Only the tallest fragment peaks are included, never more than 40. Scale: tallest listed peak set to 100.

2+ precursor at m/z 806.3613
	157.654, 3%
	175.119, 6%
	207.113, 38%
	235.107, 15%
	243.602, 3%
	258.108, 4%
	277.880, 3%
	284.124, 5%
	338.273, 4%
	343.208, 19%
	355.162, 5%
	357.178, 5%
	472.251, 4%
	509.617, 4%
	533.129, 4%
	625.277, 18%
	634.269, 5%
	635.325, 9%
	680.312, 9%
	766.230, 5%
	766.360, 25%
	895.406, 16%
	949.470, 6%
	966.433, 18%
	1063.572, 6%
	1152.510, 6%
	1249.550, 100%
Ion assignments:
175.119,y1
207.113,a2
235.107,b2
258.108,internal GEA
284.124,internal PGE
343.208,y3
355.162,internal PGEA
472.251,y4
625.277,y11++
680.312,y12-H2O++
766.360,y6
895.406,y7
966.433,y8
1152.510,y10
1249.550,y11
Candidates, best first:
* SFQPGEAEMYEPAR: confident, 99%
Modified residues: none | Intensity explained: 84% | Cleavages seen: 9 of 13 | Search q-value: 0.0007 | Protein: Chemotaxis protein (B9G79_15120, A0A1Z3NDL8) | Protein positions: 109-122 | Order taken from the database: S1-F2, G5-E6, M9-Y10, P12-A13

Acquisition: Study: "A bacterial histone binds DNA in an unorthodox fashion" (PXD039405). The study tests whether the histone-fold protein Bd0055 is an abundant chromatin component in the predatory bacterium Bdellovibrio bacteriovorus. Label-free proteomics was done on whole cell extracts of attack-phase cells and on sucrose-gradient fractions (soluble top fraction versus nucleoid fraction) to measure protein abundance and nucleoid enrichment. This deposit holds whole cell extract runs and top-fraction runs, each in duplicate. Peptides were produced with trypsin as the protease. Fragmentation type: HCD.